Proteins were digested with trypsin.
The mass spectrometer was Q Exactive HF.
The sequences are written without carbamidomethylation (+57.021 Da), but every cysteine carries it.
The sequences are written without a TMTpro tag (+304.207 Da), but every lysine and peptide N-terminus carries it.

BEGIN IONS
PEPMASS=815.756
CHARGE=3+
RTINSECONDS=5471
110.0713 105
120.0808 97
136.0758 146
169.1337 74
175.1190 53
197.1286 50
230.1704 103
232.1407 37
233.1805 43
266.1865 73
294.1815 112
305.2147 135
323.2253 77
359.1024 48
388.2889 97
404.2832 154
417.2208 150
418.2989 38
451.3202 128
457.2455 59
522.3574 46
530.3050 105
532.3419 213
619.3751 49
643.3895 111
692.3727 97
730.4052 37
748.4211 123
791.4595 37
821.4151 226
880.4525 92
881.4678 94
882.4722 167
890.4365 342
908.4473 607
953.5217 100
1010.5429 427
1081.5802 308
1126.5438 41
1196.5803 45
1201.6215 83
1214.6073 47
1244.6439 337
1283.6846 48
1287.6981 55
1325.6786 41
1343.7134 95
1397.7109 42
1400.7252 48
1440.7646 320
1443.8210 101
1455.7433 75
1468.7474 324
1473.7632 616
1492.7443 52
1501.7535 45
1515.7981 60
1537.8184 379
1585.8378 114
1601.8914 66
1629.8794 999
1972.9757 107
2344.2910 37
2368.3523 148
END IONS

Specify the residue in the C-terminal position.
Arginine (R)

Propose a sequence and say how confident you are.
VQCESPPVYAGYFLLGQGR, very high, 99%

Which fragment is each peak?
| m/z | ion |
|---|---|
| 120.08 | imm. F |
| 136.08 | imm. Y |
| 169.13 | internal-PV-28 |
| 175.12 | y1 |
| 197.13 | internal-PV |
| 232.14 | y2 |
| 294.18 | internal-PPV |
| 305.21 | cleaved tag |
| 404.28 | b1 |
| 417.22 | y4 |
| 457.25 | internal-PPVY |
| 530.31 | y5 |
| 532.34 | b2 |
| 643.39 | y6 |
| 692.37 | b3 |
| 821.42 | b4 |
| 880.45 | a5 |
| 890.44 | b5-18 |
| 908.45 | b5 |
| 953.52 | y8 |
| 1010.54 | y9 |
| 1081.58 | y10 |
| 1201.62 | b8 |
| 1244.64 | y11 |
| 1343.71 | y12 |
| 1440.76 | y13 |
| 1492.74 | b11 |
| 1537.82 | y14 |

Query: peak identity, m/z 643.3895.
mz=643.3895; ion=y6; description=the last 6 residues (LLGQGR), charge 1+

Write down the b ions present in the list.
b1, b2, b3, b4, b5, b8 and b11.

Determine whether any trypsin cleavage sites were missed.
None were missed.

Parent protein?
Extracellular leucine-rich repeat and fibronectin type III domain containing 1 (Elfn1, D3ZZ44), residues 218 to 236.